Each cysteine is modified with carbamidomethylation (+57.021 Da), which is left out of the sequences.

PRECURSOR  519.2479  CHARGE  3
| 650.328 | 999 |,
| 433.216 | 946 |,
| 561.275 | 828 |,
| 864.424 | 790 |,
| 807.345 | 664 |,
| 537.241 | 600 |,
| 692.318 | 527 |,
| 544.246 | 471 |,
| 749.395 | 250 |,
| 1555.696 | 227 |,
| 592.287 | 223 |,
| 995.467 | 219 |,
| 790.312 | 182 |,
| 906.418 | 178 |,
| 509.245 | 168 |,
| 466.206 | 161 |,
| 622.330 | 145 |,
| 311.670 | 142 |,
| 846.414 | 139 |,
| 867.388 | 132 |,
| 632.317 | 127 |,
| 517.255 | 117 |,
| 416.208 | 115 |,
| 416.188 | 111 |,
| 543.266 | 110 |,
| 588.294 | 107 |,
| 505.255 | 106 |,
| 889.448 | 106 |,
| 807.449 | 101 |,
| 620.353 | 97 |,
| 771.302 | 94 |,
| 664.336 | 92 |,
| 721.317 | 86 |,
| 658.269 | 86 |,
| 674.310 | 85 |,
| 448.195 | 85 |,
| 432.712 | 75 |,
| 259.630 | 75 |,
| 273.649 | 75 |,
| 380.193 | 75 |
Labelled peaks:
- 433.22: y4
- 561.28: y5 +Q
- 692.32: y6 +M
- 807.35: y7 +D
- 906.42: y8 +V
- 466.21: b4
- 537.24: b5 +A
- 650.33: b6 +L
- 749.40: b7 +V
- 864.42: b8 +D
- 432.71: b8(2+)
- 995.47: b9 +M
- 416.19: y4-NH3
- 543.27: y5-H2O
- 544.25: y5-NH3
- 674.31: y6-H2O
- 790.31: y7-NH3
- 448.20: b4-H2O
- 632.32: b6-H2O
- 846.41: b8-H2O
- 509.25: a5
- 622.33: a6
Top candidate: EAHQALVDMQSGNR (0.99)
Modified residues: none; Theoretical neutral mass: 1554.7209 Da; Mass error: +0.6 ppm; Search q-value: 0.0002; Neutral mass: 1554.722 Da
Likely also present: HLEHATFESGMAAR (3+), giving b3 380.19, y5 505.26, b4 517.26, b5 588.29, y6 592.29

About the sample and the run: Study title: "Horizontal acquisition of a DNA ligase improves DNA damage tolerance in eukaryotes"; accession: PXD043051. The sample was obtained from Adineta vaga. Sample conditions: material: whole animal soluble protein extract. For digestion, trypsin was used. Which instrument? timsTOF Pro.